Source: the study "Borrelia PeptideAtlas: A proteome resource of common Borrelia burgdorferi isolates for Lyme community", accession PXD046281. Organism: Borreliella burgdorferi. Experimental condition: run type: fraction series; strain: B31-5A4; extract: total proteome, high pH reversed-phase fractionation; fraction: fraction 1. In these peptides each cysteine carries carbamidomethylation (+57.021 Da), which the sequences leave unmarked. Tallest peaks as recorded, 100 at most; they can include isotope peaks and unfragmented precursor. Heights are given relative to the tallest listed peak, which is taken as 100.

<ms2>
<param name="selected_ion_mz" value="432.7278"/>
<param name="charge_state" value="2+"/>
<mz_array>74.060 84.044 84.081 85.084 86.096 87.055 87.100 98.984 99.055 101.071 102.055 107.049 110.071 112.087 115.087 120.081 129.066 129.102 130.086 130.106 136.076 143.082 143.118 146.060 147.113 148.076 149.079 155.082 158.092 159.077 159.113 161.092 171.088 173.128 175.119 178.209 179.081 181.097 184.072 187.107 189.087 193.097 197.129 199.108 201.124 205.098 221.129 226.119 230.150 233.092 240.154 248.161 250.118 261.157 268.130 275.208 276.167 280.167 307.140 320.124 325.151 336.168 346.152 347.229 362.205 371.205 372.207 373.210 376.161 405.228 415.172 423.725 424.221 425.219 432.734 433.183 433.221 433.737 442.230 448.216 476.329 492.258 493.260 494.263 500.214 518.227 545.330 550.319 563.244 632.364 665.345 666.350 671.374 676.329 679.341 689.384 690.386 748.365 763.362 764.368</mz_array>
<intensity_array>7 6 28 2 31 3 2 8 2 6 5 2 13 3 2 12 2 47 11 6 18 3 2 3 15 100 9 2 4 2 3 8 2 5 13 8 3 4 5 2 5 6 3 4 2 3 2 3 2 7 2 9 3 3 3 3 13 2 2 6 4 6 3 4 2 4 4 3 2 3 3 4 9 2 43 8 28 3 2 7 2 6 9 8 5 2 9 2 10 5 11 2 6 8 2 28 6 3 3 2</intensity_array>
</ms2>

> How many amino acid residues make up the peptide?
Its length is 7 residues.

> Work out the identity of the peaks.
m/z 84.081: K-NH3 immonium
m/z 85.084: K-NH3 immonium iso1
m/z 86.096: L/I immonium
m/z 87.055: N immonium
m/z 87.100: L/I immonium iso1
m/z 136.076: Y immonium
m/z 320.124: b2
m/z 423.725: precursor-H2O++
m/z 448.216: b3
m/z 545.330: y5
m/z 563.244: b4
m/z 676.329: b5

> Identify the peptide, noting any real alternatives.
[+42.0106]-YNKN[+0.9840]IIG - 98%

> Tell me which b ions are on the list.
b2, b3, b4 and b5.

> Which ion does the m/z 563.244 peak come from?
What appears at m/z 563.244 is b4, namely the first 4 residues (YNKN), charge 1+.

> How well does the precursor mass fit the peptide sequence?
Taking 432.7267 as the calculated m/z, the error equals +2.5 ppm.

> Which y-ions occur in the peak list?
y5.